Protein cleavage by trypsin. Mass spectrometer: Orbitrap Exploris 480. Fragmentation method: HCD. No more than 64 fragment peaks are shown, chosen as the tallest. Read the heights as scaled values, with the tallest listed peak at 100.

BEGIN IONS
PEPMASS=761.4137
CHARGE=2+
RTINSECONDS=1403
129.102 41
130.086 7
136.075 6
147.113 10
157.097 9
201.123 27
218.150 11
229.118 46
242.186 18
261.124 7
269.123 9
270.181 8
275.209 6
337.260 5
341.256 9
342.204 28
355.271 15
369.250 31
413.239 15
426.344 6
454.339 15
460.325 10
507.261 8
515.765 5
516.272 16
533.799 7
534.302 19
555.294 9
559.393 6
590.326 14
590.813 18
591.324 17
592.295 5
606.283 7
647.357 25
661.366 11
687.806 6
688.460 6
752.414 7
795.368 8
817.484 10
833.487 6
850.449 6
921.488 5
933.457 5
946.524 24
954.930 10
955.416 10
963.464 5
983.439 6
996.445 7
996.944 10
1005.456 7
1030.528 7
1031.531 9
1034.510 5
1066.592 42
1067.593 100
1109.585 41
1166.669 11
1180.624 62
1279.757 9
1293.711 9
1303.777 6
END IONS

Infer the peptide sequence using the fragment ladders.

For precursor m/z 761.4137 and charge 2+: neutral mass 1520.813 Da.

y ladder as read from the C-terminus, with water plus a proton (19.018) as the base:
y1 147.113: +128.095 = K
y2 275.209: +128.096 = K
y4 460.325: +185.116 = possibly G + K (order not shown)
y5 559.393: +99.068 = V
y7 817.484: +258.091 = tentatively E + E
y8 946.524: +129.040 = E
y9 1109.585: +163.061 = Y
y10 1180.624: +71.039 = A
y11 1293.711: +113.087 = L/I
From the last y ion to the intact peptide (MH+): 228.11 = possibly D + L/I, or E + V, or M + P (order not shown)

With a proton (1.007) as the starting point, the b ladder from the N-terminus reads:
b2 229.118: +228.111 = possibly D + L/I, or E + V, or M + P (order not shown)
b3 342.204: +113.086 = L/I
b4 413.239: +71.035 = A

What the steps support is <gap 228.111>LAYE<gap 258.091>V<gap 185.116>KK; they leave the rest open. Leu and Ile weigh the same, so both are written L.

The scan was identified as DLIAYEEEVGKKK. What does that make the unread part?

- DL: calculated 228.111, observed 228.111
- EE: calculated 258.085, observed 258.091
- GK: calculated 185.116, observed 185.116
Peptide mass: 1520.809 Da (calculated).

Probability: 99%
Marked peaks: 1180.624: y10 | 229.118: b2 | 1109.585: y9 | 129.102: y1-H2O | 342.204: b3 | 201.123: a2 | 647.357: y11++ | 946.524: y8 | 590.813: y10++ | 413.239: b4 | 147.113: y1 | 817.484: y7 | 460.325: y4 | 1293.711: y11 | 555.294: y9++ | 752.414: precursor-H2O++ | 130.086: y1-NH3 | 136.075: immonium Y | 559.393: y5 | 275.209: y2